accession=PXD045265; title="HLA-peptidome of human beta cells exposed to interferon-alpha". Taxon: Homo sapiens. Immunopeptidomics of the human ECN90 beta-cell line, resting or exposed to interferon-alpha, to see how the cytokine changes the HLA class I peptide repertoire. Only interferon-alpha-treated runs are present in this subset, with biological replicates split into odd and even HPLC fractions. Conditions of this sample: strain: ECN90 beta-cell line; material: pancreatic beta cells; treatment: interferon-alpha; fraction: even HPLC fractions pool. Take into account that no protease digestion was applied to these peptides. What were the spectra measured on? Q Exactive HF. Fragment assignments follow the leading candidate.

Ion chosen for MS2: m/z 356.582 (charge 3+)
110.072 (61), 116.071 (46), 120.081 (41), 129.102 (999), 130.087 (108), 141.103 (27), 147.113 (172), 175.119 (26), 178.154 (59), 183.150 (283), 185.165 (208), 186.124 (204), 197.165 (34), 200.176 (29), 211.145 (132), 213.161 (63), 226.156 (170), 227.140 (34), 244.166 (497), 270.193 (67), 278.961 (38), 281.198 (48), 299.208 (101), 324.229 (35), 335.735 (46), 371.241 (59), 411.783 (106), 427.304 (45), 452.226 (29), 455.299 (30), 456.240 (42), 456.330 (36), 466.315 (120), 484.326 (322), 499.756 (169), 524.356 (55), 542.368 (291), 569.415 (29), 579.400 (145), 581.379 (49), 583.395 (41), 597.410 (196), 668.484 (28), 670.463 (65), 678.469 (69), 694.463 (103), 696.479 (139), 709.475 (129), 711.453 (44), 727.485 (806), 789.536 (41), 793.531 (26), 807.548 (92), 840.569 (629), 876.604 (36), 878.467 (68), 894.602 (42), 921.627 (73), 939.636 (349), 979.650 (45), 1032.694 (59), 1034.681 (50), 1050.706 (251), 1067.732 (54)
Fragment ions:
147.113 y1 +K
244.166 y2 +P
542.368 y5 +GKL
670.463 y6 +K
335.735 y6^2+
727.485 y7 +G
840.569 y8 +L
939.636 y9 +V
583.395 b6
921.627 b9 +KLP
129.102 y1-H2O
130.087 y1-NH3
226.156 y2-H2O
227.140 y2-NH3
211.145 b2-NH3
324.229 b3-NH3
694.463 b7-NH3
807.548 b8-NH3
200.176 a2
1067.732 prec
185.165 int VL-CO
186.124 int GK
213.161 int VL
299.208 int LGK
371.241 int GKGK
427.304 int KGKL
Proposed sequence: KVLGKGKLPK (0.99)
PTMs: none
Backbone bonds with an ion: 8 of 9
Precursor neutral mass: 1066.724 Da
Order taken from the database: K7-L8